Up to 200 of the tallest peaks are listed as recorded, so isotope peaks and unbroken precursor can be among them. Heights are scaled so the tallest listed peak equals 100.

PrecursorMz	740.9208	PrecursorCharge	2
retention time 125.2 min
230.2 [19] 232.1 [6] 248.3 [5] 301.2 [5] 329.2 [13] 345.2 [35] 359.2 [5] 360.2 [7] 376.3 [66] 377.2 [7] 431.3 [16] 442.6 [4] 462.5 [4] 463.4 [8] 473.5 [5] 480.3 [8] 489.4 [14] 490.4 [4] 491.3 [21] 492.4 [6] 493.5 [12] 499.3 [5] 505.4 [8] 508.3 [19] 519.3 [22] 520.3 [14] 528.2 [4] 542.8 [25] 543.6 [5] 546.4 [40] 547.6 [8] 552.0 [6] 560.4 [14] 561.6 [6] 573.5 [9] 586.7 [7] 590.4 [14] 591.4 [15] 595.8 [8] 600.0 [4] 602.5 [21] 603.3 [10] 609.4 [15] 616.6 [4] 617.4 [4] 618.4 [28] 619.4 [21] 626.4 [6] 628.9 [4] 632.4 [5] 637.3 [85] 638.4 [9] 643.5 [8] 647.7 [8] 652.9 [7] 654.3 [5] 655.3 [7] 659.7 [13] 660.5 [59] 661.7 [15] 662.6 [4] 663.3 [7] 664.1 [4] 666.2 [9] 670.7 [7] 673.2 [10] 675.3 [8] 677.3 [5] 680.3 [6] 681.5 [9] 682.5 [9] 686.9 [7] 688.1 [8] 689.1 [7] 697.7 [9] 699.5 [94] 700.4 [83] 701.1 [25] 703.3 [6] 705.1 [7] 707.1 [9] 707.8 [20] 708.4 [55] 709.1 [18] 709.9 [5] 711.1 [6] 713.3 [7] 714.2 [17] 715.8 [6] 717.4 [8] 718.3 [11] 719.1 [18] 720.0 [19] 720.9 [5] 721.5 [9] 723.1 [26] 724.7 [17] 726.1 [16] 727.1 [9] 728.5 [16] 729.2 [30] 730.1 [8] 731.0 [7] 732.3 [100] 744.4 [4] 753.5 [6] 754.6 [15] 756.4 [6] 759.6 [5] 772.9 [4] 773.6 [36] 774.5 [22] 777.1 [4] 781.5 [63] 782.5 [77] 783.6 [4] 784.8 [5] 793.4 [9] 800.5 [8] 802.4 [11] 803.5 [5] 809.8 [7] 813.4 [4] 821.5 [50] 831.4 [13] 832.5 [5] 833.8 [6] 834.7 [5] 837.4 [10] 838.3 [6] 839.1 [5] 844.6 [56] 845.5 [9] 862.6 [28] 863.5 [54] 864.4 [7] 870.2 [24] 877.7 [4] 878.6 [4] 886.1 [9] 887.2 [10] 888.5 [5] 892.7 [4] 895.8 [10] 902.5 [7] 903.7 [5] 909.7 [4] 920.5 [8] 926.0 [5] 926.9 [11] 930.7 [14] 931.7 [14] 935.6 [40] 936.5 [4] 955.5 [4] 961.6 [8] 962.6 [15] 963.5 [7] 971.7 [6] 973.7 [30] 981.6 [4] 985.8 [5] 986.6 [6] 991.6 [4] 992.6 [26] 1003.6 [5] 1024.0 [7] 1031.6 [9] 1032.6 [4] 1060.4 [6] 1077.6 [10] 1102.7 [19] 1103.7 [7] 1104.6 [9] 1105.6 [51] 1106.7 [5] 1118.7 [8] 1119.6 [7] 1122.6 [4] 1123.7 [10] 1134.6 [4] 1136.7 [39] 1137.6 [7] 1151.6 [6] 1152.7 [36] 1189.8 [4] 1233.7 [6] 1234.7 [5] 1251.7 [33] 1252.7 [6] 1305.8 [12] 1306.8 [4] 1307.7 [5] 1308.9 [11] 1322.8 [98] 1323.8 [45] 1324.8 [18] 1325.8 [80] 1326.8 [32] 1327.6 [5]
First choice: [+229.1629]-DYEALNGLK[+229.1629] - 0.99
Mods: a TMT 6/10/11-plex tag on the N-terminus and a TMT 6/10/11-plex tag on K9
Elemental formula: C61[13C]8H111N13[15N]2O20
Monoisotopic mass: 1479.8339 Da
Precursor mass error: -4.6 ppm
Intensity explained: 31%
Backbone bonds with an ion: 8 of 8
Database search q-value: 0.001
Stretches of unproven order: none
Matched peaks:
732.3,precursor-H2O^2
637.3,b(3)
376.3,y(1)
660.5,y(4)
844.6,y(6)
708.4,b(4)
1105.6,b(8)
821.5,b(5)
546.4,y(3)
935.6,b(6)
1136.7,y(8)
773.6,y(5)
345.2,b(1)
973.7,y(7)
992.6,b(7)
774.5,y(5) M+1
508.3,b(2)
609.4,a(3)
661.7,y(4) M+1
489.4,y(2)
1077.6,a(8)
638.4,b(3) M+1
845.5,y(6) M+1
480.3,a(2)
1118.7,y(8)-H2O
547.6,y(3) M+1
643.5,y(4)-NH3
1137.6,y(8) M+1
1119.6,y(8)-H2O M+1
377.2,y(1) M+1
1106.7,b(8) M+1
936.5,b(6) M+1

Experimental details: The sample is from Mus musculus. Cleavage enzyme: trypsin. Mass spectrometer: Orbitrap Fusion Lumos. Fragmentation method: CID. The fragment scans are low resolution (about ±0.5 m/z).